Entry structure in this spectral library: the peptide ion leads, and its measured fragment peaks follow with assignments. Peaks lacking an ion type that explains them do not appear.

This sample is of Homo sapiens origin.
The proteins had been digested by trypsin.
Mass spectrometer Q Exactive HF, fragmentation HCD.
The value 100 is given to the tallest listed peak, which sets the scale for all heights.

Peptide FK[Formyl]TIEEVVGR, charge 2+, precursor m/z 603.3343
1058.59 7 y9
902.50 85 y8
801.45 28 y7
688.37 41 y6
559.32 19 y5
430.28 12 y4
405.22 19 b3
387.20 13 b3-H2O
331.21 10 y3
304.17 50 b2
232.14 11 y2
175.12 25 y1
120.08 100 imm F
86.10 79 imm L/I
84.05 9 imm E-H2O
Estimated probability: 0.85
Close rivals: [Formyl]-FKTIEEVVGR, probability 0.05

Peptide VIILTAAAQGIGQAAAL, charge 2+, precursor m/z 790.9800
938.57 46 b10
753.48 16 b8
682.45 23 b7
611.42 17 b6
593.41 23 b6-H2O
522.37 13 b5-H2O
439.33 17 b4
328.16 14 int AAQG
326.25 83 b3
257.13 27 int AQG
227.18 17 int II
213.16 100 b2
203.14 34 y2
186.09 27 int QG
185.17 53 a2
143.08 24 int AA
132.10 15 y1
Estimated probability: 0.99